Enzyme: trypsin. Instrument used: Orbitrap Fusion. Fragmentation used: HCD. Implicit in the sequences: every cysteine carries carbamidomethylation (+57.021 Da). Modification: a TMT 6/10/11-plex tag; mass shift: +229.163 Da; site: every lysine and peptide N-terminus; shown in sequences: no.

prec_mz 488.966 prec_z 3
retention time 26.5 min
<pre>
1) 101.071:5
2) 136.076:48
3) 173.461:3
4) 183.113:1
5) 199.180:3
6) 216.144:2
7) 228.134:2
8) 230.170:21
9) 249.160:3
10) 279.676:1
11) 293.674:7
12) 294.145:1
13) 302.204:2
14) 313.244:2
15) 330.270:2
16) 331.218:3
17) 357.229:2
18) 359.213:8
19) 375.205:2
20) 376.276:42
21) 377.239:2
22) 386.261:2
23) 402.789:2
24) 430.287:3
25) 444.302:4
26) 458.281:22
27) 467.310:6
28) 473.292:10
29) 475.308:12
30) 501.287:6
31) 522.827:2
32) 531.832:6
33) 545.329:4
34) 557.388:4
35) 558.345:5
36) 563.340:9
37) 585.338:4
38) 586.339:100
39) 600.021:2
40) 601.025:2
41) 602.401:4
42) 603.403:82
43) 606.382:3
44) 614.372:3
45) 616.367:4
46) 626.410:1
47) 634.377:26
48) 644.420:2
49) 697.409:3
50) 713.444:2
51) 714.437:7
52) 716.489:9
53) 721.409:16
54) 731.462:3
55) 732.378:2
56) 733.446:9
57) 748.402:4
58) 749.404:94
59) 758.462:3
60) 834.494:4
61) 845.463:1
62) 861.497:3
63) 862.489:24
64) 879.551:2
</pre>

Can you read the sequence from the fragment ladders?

For precursor m/z 488.966 and charge 3+: neutral mass 1463.876 Da.

y series read C-terminus first; origin at water plus a proton (19.018):
y1 376.276: +357.258 = K(+229.16)
y3 603.403: +227.127 = a gap, perhaps A + R, or L/I + N, or Q + V
y4 716.489: +113.086 = L/I
y5 879.551: +163.062 = Y
From the final y ion to the full peptide (MH+): 585.33 = a gap, left open

b ions: N-terminus first, starting mass one proton (1.007):
b1 359.213: +358.206 = E with the terminal +229.16
b2 458.281: +99.068 = V
b3 586.339: +128.058 = Q
b4 749.404: +163.065 = Y
b5 862.489: +113.085 = L/I
Final b -> MH+ less water: 584.38 = a gap, left open

Putting the steps together: EVQYL<227.127>K. This is not a full sequence. L = Leu or Ile.

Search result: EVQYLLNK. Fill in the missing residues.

Gap 227.127 -> LN (227.127)
Whole peptide: calculated 1463.875 Da, measured 1463.876.

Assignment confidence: near certain
Ions assigned: 101.071 [imm Q], 136.076 [imm Y], 228.134 [internal VQ], 230.170 [tag ion], 302.204 [y3^2], 331.218 [a1], 359.213 [b1], 376.276 [y1], 430.287 [a2], 458.281 [b2], 473.292 [y2-NH3], 545.329 [y7-NH3^2], 558.345 [a3], 586.339 [b3], 603.403 [y3], 716.489 [y4], 721.409 [a4], 732.378 [b4-NH3], 749.404 [b4], 834.494 [a5], 845.463 [b5-NH3], 862.489 [b5], 879.551 [y5]